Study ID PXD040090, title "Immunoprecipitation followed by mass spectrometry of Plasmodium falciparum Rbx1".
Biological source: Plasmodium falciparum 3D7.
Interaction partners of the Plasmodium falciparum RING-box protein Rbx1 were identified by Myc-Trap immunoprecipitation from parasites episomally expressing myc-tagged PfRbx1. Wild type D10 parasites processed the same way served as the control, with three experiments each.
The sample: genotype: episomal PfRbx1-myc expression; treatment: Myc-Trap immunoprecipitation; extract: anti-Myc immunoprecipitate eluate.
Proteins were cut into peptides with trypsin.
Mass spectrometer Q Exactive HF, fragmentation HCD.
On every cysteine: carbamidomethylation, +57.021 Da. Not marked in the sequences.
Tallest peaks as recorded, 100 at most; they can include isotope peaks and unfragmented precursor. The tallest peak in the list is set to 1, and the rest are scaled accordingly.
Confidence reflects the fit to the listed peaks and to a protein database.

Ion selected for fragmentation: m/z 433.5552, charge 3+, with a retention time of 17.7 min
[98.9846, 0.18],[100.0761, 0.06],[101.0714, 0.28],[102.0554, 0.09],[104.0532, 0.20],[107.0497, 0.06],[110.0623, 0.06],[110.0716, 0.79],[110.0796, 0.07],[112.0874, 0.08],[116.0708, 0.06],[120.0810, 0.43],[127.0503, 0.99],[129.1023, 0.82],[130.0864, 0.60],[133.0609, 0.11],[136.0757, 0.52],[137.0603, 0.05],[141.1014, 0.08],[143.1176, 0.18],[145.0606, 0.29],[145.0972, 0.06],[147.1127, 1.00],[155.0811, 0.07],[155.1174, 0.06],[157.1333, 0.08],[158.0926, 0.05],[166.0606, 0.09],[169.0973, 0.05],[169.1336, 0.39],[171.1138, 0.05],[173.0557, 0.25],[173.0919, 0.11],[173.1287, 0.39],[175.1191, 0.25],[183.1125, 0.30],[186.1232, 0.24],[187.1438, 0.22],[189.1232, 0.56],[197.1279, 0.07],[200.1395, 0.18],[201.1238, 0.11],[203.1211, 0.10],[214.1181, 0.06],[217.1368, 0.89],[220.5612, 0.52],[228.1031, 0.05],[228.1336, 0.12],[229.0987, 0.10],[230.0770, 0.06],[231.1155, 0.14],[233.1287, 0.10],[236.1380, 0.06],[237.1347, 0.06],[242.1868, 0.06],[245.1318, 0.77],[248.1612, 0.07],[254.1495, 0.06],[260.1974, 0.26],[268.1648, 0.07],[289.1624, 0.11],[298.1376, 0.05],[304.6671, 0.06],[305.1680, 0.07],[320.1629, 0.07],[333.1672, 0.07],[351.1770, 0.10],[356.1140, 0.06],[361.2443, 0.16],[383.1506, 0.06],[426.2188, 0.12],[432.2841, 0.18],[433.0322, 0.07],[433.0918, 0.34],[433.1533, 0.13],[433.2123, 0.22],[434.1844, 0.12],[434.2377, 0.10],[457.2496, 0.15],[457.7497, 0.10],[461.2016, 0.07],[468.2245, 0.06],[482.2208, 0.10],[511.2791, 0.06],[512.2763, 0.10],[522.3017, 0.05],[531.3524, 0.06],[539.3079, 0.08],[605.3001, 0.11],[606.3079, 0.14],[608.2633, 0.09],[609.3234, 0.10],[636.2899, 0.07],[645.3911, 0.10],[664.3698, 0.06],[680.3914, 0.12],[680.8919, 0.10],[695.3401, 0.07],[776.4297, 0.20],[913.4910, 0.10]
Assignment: GDNVHMNVATIK
Chance of being right: 0.99
Modified residues: none | Calculated mass: 1297.6449 Da | Mass error: -0.8 ppm | Intensity explained: 30% | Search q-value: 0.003 | Protein: Protein transport protein SEC16, putative (PF3D7_1119900, Q8IIG8) | Residues: 488-499 | Protein's organism: Plasmodium falciparum | Observed mass: 1297.644 Da | Residues the ladder does not order: G1-D2, N3-V4, V8-A9
Fragment annotation: y1 (147.1127); y2 (260.1974); y3 (361.2443); y5 (531.3524); y6 (645.3911); y7 (776.4297); y8 (913.4910); y8^2+ (457.2496); b2 (173.0557); y1-H2O (129.1023); y1-NH3 (130.0864); y2-H2O (242.1868); b9-NH3^2+ (461.2016); a2 (145.0606); internal-NVH (351.1770); internal-HMN (383.1506); internal-NVHM (482.2208); Imm-M (104.0532); Imm-H (110.0716); y8^2+ iso1 (457.7497)